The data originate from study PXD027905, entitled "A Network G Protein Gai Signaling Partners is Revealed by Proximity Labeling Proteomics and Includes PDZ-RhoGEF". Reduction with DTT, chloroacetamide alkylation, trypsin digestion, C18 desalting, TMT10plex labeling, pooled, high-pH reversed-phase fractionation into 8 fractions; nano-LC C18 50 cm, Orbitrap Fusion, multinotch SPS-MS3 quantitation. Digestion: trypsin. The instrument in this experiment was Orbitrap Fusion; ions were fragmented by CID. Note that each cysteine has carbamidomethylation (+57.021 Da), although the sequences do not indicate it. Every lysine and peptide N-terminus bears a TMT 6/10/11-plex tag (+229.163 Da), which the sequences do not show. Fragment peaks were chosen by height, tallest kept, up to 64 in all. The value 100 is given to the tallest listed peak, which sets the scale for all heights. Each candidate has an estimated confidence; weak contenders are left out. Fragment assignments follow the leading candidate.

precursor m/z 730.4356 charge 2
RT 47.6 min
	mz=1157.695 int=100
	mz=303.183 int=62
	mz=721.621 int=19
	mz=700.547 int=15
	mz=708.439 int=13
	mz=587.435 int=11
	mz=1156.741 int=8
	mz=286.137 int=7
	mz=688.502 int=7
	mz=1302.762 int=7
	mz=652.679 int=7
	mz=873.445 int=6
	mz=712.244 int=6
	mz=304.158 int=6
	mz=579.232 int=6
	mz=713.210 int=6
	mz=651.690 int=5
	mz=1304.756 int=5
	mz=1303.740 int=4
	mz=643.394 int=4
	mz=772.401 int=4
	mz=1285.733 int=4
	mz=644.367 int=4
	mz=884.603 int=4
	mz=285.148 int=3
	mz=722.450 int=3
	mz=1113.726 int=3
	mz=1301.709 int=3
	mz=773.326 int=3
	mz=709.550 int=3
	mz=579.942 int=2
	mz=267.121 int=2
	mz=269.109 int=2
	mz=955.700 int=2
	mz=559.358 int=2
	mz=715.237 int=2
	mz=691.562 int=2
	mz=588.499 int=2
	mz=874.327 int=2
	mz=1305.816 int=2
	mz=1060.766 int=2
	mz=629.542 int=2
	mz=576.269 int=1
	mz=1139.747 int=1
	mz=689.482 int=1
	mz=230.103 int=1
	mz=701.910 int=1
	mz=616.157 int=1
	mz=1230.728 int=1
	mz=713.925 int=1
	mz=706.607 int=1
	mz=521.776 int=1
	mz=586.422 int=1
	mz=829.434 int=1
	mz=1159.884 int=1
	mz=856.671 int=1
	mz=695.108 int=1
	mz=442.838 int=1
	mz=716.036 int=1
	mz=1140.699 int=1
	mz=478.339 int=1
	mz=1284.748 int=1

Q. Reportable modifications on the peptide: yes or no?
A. None to report.

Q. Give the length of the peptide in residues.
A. 9 residues in total.

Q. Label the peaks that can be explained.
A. y(2) at 303.18; b(5)(2+) at 478.34; y(5) at 576.27; b(1) at 587.44; b(8)(2+) at 643.39; b(2) at 688.50; y(7) at 772.40; y(8) at 873.45; b(4) at 884.60; b(7)-17 at 1140.70; b(7) at 1157.70; b(8) at 1285.73

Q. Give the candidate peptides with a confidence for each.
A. KTPVASDQR
Certainty: confident